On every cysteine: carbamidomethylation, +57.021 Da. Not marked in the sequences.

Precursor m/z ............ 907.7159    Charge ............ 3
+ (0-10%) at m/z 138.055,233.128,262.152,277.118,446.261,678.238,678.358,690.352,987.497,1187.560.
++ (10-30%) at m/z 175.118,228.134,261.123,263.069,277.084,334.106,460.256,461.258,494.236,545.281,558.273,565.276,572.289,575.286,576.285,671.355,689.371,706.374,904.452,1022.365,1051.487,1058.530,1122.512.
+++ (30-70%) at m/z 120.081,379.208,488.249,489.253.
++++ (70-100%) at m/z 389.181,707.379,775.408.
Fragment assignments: {"175.118": "y1 +R", "379.208": "y3 +GF", "494.236": "y4 +D", "565.276": "y5 +A", "678.358": "y6 +L", "775.408": "y7 +P", "904.452": "y8 +E", "1051.487": "y9 +M(ox)", "1122.512": "y10 +A", "263.069": "b2 +M(ox)D", "334.106": "b3 +A", "678.238": "b6 +SQE", "1022.365": "b9 +QTD", "1058.530": "y10-CH4SO", "1187.560": "y11-CH4SO", "120.081": "F immonium"}
Leading candidate: M(ox)DASQEQTDVDSFEAM(ox)EPLADGFR
ID confidence: high, 99%
Modified residues: oxidation on M1 and oxidation on M16
Calculated monoisotopic mass: 2720.1218 Da
Precursor error: +1.5 ppm
Bonds covered: 13 of 23
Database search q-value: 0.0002
Stretches of unproven order: M1-D2, S4-E6, Q7-D9, V10-E14, G22-F23

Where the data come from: Proteolytic enzyme: trypsin. Note that the data were acquired on Q Exactive with HCD fragmentation.